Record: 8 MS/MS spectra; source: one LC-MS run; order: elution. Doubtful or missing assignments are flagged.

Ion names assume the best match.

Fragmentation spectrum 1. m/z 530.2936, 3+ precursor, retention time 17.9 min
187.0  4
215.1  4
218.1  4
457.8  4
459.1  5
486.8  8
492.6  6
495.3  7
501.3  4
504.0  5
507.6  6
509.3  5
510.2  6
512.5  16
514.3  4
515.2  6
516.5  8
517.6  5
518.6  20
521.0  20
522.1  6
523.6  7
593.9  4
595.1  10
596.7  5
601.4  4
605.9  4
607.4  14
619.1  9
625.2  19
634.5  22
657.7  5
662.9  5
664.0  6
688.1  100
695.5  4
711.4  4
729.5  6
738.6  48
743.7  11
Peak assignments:
  215.1 b_2
  514.3 b_5
  595.1 y_9^2+
  688.1 y_11^2+
  738.6 y_12^2+
Possible identities:
- ITGEITTKQEQK[+57.0215]R (prob. 0.30)
- ITGEITTKQE[+57.0215]QKR (prob. 0.15)
- anything else (prob. 0.55)
The fragments leave the site open.

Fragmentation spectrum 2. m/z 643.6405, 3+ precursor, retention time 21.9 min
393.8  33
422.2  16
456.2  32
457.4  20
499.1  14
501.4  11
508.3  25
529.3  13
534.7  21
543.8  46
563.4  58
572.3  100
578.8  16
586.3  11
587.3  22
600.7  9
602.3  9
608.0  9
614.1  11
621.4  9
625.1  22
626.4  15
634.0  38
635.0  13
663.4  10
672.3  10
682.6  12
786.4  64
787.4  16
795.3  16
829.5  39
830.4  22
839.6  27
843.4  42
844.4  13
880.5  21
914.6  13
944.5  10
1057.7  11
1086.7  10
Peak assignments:
  393.8 y_8^2+
  422.2 y_9^2+
  501.4 b_5
  508.3 b_11^2+
  529.3 y_5
  534.7 b_12-H2O^2+
  543.8 b_12^2+
  563.4 b_13-H2O^2+
  572.3 b_13^2+
  586.3 y_6
  614.1 b_6
  663.4 b_15-H2O^2+
  672.3 b_15^2+
  786.4 y_8
  787.4 y_8 iso1
  843.4 y_9
  844.4 y_9 iso1
  914.6 y_10
  944.5 b_10
Possible identities:
- GERGTP[+15.9949]GESGAAGP[+15.9949]SGPIGSR (prob. 0.35)
- anything else (prob. 0.65)

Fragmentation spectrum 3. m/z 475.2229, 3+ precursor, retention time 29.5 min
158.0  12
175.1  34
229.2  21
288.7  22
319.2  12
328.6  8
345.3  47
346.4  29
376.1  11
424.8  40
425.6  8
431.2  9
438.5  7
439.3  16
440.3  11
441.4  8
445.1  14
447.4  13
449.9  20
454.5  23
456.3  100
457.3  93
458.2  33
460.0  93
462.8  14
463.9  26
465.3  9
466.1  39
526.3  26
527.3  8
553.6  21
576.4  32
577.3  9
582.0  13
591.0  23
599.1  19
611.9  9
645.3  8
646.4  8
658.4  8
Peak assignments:
  158.0 y_1-NH3
  175.1 y_1
  288.7 y_5^2+
  319.2 y_3
  376.1 b_6^2+
  424.8 b_7^2+
  449.9 y_8^2+
  526.3 b_4
  527.3 b_4 iso1
  553.6 b_9^2+
  576.4 y_5
  577.3 y_5 iso1
  582.0 b_10^2+
Possible identities:
- HFIQPQN[-17.0265]PC[+57.0215]GSR (prob. 0.50)
- HFIQPQ[-17.0265]NPC[+57.0215]GSR (prob. 0.10)
- anything else (prob. 0.40)
The fragments leave the site open.

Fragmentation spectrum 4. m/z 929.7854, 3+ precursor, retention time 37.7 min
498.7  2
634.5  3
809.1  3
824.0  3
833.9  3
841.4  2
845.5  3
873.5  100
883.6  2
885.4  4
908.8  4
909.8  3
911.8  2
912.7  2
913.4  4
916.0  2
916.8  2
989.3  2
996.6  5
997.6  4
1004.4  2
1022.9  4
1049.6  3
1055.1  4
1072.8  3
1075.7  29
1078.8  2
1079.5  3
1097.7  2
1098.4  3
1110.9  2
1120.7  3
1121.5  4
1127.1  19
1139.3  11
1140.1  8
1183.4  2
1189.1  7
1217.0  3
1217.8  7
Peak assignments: none made
Possible identities: none found

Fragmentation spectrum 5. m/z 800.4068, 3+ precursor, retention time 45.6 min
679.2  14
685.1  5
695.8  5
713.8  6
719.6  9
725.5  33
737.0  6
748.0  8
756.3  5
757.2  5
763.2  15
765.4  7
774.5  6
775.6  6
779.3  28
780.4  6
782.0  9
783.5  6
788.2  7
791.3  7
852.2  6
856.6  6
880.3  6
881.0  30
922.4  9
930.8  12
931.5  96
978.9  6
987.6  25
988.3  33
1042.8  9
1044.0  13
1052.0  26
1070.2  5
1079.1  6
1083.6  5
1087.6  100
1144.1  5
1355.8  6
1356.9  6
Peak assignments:
  719.6 y_6 or y_19-NH3^3+
  725.5 y_19^3+
  737.0 y_12^2+
  763.2 y_20^3+
  852.2 y_14^2+
  922.4 y_16-H2O^2+ or y_16-NH3^2+
  930.8 y_16^2+
  987.6 y_17^2+
  1042.8 y_18-H2O^2+ or y_18-NH3^2+
Possible identities:
- ILAQITGTEH[+57.0215]LTESENDNTKK (prob. 0.10)
- ILAQITGTEHLTESE[+57.0215]NDNTKK (prob. 0.10)
- ILAQITGTEHLTESENDNTK[+57.0215]K (prob. 0.05)
- ILAQITGTEHLTE[+57.0215]SENDNTKK (prob. 0.05)
- anything else (prob. 0.70)
The fragments leave the site open.

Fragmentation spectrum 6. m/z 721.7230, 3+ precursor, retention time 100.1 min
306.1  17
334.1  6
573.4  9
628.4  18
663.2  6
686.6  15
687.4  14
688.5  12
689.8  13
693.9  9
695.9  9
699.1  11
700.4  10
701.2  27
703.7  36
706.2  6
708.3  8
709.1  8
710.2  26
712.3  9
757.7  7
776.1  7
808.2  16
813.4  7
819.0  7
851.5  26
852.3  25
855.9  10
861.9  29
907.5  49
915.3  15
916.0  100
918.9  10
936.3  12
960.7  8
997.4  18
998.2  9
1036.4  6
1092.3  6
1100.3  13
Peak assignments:
  306.1 a_2
  334.1 b_2
  808.2 y_14^2+
  851.5 y_15^2+
  916.0 y_16^2+
  997.4 y_17^2+
Possible identities:
- [+57.0215]-LYQSTLLQDGLKDLLEEK (prob. 0.35)
- anything else (prob. 0.65)

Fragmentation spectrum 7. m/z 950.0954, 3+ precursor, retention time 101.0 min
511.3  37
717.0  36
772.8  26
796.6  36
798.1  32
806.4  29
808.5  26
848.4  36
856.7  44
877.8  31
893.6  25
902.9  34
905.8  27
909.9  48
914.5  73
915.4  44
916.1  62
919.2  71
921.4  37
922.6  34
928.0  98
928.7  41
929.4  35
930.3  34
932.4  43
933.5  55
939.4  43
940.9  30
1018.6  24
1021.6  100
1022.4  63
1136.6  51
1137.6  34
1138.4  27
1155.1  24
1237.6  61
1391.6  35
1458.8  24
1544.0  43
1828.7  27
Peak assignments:
  511.3 y_8^2+
  806.4 b_13^2+
  856.7 b_14^2+
  905.8 b_15-H2O^2+ or b_15-NH3^2+
  914.5 b_15^2+
  1021.6 y_8
  1022.4 y_8 iso1
  1136.6 y_9
  1137.6 y_9 iso1
  1237.6 y_10
  1391.6 b_11
Possible identities:
- LDW[+15.9949]SHNFTNM[+15.9949]LGYTDPQFTELMR (prob. 0.25)
- LDWSH[+15.9949]NFTNM[+15.9949]LGYTDPQFTELMR (prob. 0.05)
- anything else (prob. 0.70)
The fragments leave the site open.

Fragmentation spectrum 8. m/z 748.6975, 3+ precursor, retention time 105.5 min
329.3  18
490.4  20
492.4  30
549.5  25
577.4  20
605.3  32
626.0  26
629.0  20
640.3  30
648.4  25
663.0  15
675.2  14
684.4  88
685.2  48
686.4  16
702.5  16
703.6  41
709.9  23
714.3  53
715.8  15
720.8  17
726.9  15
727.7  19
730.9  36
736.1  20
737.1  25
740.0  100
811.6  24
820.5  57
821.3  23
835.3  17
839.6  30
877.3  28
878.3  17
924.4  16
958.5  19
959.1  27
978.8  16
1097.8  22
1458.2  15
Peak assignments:
  329.3 b_3
  490.4 y_6
  492.4 b_4
  577.4 y_7
  605.3 b_5
  648.4 y_8
  675.2 y_15^2+
  703.6 y_16^2+
  811.6 y_18-H2O^2+ or a_7
  820.5 y_18^2+
  839.6 b_7
  877.3 y_19^2+
  958.5 y_20^2+
  978.8 b_20^2+
Possible identities:
- [+43.0058]-TLAYLFSGAQTAEAEASSGGAAK (prob. 0.40)
- anything else (prob. 0.60)

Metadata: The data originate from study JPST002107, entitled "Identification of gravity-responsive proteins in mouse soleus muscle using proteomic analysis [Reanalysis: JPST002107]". Taxon: Mus musculus. Proteomic study of mouse soleus muscle under altered gravity (spaceflight, hypergravity and hindlimb unloading) to find gravity-responsive proteins linked to muscle and bone loss. Muscles from male C57BL/6J mice were analysed against matched controls, and soluble and insoluble protein fractions appear to have been measured separately. Sample conditions: strain: C57BL/6J; material: soleus muscle; treatment: hypergravity. The digestion used trypsin. Note that the instrument was LTQ Orbitrap Elite. Low-resolution MS/MS; allow 0.5 m/z on fragment masses.